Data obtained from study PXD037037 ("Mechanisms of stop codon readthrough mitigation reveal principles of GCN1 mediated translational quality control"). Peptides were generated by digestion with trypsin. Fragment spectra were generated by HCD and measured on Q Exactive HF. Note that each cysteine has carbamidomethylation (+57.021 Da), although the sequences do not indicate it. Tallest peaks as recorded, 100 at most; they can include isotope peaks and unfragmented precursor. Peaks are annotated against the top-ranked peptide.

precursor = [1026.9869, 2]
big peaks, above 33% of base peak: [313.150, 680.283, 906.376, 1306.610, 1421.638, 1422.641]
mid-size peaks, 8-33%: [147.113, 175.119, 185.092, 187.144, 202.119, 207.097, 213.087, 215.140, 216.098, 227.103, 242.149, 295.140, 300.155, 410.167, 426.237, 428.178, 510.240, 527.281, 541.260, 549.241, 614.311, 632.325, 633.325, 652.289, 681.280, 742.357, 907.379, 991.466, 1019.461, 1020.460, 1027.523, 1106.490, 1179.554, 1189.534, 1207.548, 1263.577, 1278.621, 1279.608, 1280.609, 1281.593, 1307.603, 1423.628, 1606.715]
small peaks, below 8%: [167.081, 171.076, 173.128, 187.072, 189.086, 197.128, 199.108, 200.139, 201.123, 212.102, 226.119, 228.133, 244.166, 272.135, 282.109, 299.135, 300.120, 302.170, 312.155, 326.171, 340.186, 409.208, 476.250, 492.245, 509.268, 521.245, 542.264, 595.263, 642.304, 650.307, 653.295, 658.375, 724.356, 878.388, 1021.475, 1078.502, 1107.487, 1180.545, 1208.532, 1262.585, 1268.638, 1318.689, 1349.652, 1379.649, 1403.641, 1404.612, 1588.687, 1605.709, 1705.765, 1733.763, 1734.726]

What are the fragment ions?
207.097 [y_2 +TS] | 632.325 [y_6] | 272.135 [b_2 +RD] | 549.241 [b_4 +NY] | 680.283 [b_5 +M] | 906.376 [b_7 +PE] | 1019.461 [b_8 +I] | 1106.490 [b_9 +S] | 1207.548 [b_10 +T] | 1306.610 [b_11 +V] | 1421.638 [b_12 +D] | 1605.709 [b_14 +PS] | 1733.763 [b_15 +Q] | 189.086 [y_2-H2O] | 302.170 [y_3-H2O] | 614.311 [y_6-H2O] | 1189.534 [b_10-H2O] | 595.263 [b_10-H2O++] | 1404.612 [b_12-NH3] | 1588.687 [b_14-NH3] | 521.245 [a_4] | 652.289 [a_5] | 991.466 [a_8] | 1078.502 [a_9] | 1278.621 [a_11] | 282.109 [int(DPS-H2O)] | 295.140 [int(PSQ-H2O)] | 300.120 [int(DPS)] | 312.155 [int(VDP)] | 313.150 [int(PSQ)] | 340.186 [int(PEI)] | 426.237 [int(PSQL)] | 428.178 [int(DPSQ)] | 527.281 [int(PSQLT)] | 633.325 [y_6 13C] | 653.295 [a_5 13C] | 681.280 [b_5 13C] | 907.379 [b_7 13C] | 1020.460 [b_8 13C] | 1107.487 [b_9 13C] | 1307.603 [b_11 13C] | 1422.641 [b_12 13C] | 1606.715 [b_14 13C]

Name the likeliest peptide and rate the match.
RDNYMPEISTVDPSQLTS (prob. 0.99)

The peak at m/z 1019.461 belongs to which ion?
It is b_8 at m/z 1019.461: the first 8 residues (RDNYMPEI), charge 1+.

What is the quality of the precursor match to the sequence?
By calculation the m/z is 1026.9808, which means an error of +6.0 ppm.

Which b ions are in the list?
b2, b4, b5, b7, b8, b9, b10, b11, b12, b14 and b15.

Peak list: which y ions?
y2 and y6.